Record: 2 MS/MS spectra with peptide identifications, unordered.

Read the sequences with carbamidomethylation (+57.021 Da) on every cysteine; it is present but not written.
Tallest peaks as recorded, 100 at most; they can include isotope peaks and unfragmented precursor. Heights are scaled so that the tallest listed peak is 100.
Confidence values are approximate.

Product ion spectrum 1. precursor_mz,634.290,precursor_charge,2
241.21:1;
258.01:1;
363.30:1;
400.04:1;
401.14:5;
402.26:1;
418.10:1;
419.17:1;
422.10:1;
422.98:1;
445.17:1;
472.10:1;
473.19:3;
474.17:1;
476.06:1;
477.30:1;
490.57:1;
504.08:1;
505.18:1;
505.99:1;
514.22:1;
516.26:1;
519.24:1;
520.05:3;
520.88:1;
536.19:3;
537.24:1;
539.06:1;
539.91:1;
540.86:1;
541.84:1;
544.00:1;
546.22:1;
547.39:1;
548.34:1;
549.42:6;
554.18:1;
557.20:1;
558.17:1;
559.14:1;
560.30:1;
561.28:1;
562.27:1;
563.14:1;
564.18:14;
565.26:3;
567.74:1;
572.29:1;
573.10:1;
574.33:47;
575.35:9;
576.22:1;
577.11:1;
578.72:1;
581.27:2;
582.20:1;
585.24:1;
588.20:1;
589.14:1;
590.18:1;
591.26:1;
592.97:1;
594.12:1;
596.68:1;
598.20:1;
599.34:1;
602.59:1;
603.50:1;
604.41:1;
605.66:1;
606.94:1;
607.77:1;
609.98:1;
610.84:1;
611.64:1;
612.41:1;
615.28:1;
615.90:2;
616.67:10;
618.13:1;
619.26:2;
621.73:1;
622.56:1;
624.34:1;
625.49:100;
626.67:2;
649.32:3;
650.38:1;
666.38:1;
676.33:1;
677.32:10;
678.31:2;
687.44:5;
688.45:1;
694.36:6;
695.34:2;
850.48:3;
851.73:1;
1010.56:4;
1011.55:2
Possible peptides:
  QECYIPNTSR (fairly high)
Modified residues: only the fixed ones
Calculated monoisotopic mass: 1266.5663 Da
Bonds covered: 4 of 9
Taxon: Mus musculus
Peaks accounted for: 574.33 (y5); 687.44 (y6); 850.48 (y7); 1010.56 (y8); 581.27 (b4); 694.36 (b5); 401.14 (b3-17); 564.18 (b4-17); 677.32 (b5-17); 625.49 (prec-18^2); 402.26 (b3-17+i); 565.26 (b4-17+i); 575.35 (y5+i); 582.20 (b4+i); 678.31 (b5-17+i); 688.45 (y6+i); 695.34 (b5+i); 1011.55 (y8+i)

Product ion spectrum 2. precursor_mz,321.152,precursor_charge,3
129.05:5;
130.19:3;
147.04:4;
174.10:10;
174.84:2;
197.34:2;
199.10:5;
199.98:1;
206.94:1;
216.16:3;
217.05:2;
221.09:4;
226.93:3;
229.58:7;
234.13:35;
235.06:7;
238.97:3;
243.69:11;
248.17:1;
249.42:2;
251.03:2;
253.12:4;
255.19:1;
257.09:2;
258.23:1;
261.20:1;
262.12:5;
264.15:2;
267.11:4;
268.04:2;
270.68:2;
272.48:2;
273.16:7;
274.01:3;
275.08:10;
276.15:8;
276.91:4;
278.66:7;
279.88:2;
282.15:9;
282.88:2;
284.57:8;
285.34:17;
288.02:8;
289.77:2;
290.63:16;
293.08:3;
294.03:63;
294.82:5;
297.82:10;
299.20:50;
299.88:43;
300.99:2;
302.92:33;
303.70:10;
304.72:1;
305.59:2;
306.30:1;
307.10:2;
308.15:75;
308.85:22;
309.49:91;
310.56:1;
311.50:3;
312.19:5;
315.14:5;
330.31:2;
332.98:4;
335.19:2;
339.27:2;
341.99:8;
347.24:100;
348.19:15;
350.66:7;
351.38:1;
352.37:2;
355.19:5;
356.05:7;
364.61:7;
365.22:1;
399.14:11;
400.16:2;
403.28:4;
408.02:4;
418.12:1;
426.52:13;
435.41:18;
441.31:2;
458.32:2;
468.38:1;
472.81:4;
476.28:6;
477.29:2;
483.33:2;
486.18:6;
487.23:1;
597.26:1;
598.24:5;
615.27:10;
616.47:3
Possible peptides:
  M[Oxidation]HNSEISK (fairly high)
Modified residues: oxidation on M1
Calculated monoisotopic mass: 960.4335 Da
Bonds covered: 5 of 7
Peaks accounted for: 147.04 (y1); 234.13 (y2); 347.24 (y3); 174.10 (y3^2); 476.28 (y4); 282.15 (y5^2); 399.14 (b3); 486.18 (b4); 243.69 (b4^2); 615.27 (b5); 308.15 (b5^2); 216.16 (y2-18); 267.11 (b2-18); 299.20 (b5-18^2); 400.16 (b3+i); 477.29 (y4+i); 487.23 (b4+i)

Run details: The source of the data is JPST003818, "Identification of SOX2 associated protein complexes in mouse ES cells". The material is from Mus musculus. The study aimed to identify proteins associated with the transcription factor SOX2 in mouse embryonic stem cells. Flag-HA-tagged SOX2 was purified by tandem affinity purification from stably expressing E14 cells. Gel bands enriched in the SOX2 purification were excised and analysed by LC-MS/MS. Whole-cell extracts; tandem affinity purification with anti-Flag M2 then anti-HA agarose; SDS-PAGE with silver staining; band excision; LC-MS/MS on LTQ Orbitrap Velos Pro. Experimental condition: strain: E14 embryonic stem cells; material: whole-cell extract; genotype: stable expression of Flag-HA-tagged SOX2; treatment: pull-down bait: Flag-HA-SOX2; extract: tandem affinity purification (anti-Flag M2, anti-HA), SDS-PAGE gel band. For digestion, trypsin was used. The instrument was LTQ Orbitrap Velos Pro. Fragment tolerance: 0.5 m/z.